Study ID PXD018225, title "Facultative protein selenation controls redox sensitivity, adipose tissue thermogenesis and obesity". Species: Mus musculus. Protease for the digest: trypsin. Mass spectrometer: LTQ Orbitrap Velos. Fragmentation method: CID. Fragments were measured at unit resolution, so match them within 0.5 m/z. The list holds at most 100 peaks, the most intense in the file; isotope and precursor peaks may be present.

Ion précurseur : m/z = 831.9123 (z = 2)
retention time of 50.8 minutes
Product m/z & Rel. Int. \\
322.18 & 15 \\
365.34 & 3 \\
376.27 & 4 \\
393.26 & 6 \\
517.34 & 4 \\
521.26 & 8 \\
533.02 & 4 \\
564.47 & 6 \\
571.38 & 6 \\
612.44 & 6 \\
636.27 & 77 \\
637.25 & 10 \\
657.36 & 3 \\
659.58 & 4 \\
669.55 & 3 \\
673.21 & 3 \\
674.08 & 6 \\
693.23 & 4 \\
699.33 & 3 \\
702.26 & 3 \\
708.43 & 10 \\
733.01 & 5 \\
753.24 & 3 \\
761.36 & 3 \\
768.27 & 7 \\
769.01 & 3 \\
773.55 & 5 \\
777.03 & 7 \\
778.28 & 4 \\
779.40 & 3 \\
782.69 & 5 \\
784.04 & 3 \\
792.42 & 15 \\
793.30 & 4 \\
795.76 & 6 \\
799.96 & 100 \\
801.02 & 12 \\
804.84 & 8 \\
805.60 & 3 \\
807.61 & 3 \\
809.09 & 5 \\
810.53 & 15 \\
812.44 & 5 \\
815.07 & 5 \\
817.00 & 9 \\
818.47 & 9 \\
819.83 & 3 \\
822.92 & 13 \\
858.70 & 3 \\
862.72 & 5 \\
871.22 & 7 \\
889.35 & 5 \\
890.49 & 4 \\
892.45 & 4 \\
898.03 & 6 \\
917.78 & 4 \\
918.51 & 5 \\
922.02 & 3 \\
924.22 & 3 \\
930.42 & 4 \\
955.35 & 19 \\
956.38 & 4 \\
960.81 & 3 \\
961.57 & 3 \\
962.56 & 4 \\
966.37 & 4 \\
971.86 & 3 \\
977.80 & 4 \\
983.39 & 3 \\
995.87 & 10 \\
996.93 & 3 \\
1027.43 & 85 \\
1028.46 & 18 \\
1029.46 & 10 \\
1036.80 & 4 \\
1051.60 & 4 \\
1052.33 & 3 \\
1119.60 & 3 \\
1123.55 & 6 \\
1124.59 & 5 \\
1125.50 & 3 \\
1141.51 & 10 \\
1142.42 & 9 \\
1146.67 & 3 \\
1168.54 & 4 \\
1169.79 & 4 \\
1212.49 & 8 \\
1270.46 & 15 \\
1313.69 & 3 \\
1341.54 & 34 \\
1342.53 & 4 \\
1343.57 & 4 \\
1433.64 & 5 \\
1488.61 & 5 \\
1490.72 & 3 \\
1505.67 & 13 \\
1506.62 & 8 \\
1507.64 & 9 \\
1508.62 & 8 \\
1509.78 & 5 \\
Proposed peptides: {"[TMT6plex]-YQDGVYWAEFR": 0.99}
Modifications: a TMT 6/10/11-plex tag on the N-terminus
Molecular formula: C76[13C]4H108N17[15N]O21
Share of listed intensity explained: 43%
Bond coverage: 10 of 10
Order taken from the database: none
Identified fragments: 322.18 y2, 393.26 b1, 521.26 b2, 636.27 b3, 637.25 b3 13C, 693.23 b4, 708.43 y5, 792.42 b5, 793.30 b5 13C, 822.92 precursor-H2O++, 955.35 b6, 956.38 b6 13C, 1027.43 y8, 1028.46 y8 13C, 1123.55 b7-H2O, 1124.59 b7-H2O 13C, 1141.51 b7, 1212.49 b8, 1270.46 y10, 1341.54 b9, 1342.53 b9 13C, 1488.61 b10